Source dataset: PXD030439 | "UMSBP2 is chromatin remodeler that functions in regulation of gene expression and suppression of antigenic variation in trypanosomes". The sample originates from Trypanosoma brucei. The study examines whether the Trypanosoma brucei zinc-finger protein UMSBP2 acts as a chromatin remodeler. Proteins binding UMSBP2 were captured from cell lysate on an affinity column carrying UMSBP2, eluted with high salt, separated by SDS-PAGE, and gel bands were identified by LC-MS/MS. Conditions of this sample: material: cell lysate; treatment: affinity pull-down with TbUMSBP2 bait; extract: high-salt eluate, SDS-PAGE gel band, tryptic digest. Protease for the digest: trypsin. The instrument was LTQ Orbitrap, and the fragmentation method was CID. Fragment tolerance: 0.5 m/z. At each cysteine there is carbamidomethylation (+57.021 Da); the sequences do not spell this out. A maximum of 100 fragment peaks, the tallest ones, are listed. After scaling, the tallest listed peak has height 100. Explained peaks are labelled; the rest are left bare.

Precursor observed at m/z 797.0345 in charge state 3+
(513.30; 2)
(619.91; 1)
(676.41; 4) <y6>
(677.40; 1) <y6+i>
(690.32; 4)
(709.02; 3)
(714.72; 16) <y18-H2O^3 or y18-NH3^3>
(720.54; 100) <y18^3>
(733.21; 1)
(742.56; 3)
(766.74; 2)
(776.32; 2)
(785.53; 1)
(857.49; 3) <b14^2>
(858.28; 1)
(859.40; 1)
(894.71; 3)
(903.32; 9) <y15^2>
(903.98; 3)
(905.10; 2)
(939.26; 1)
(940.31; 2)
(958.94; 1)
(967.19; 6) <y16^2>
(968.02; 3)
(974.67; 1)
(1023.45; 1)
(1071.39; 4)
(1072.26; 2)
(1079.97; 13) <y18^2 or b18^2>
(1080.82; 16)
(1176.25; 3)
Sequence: MVPQKPMCVEVFNDYAPLGR plus a calcium ion in place of two protons (+37.947 Da), site not determined
Probability correct: 90%
Measured neutral mass: 2388.082 Da